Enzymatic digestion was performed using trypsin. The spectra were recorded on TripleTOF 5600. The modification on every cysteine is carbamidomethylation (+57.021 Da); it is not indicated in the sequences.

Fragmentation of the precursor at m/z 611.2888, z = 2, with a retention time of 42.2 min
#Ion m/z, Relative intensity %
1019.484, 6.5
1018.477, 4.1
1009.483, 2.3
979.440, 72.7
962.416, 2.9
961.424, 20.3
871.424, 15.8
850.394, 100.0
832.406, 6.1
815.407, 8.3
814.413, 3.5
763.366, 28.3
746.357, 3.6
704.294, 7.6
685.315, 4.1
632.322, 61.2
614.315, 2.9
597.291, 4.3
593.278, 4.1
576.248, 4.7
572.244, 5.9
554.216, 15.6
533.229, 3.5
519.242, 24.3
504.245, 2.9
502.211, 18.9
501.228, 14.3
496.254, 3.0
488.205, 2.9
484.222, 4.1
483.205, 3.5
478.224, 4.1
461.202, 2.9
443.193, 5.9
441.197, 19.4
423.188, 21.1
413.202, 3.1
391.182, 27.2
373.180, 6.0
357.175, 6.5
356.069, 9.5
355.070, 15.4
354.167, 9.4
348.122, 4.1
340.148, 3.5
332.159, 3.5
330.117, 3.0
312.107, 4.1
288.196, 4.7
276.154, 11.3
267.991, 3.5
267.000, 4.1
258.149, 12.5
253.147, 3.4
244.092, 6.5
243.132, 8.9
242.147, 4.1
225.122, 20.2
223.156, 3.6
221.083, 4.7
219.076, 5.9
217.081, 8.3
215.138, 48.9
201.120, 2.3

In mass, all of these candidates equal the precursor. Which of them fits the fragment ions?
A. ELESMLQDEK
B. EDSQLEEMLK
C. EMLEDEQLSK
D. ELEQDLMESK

The answer is A. Matched b and y ions per candidate: 8 for A, 0 for B, 0 for C and 3 for D.

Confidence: firm
Labelled peaks: 276.154 y2, 391.182 y3, 519.242 y4, 632.322 y5, 763.366 y6, 850.394 y7, 979.440 y8, 243.132 b2, 258.149 y2-H2O, 501.228 y4-H2O, 502.211 y4-NH3, 614.315 y5-H2O, 373.180 y6-H2O²⁺, 961.424 y8-H2O, 962.416 y8-NH3, 225.122 b2-H2O, 354.167 b3-H2O, 441.197 b4-H2O, 572.244 b5-H2O, 685.315 b6-H2O, 215.138 a2, 217.081 int ES, 244.092 int QD, 348.122 int ESM, 357.175 int LQD, 461.202 int LESM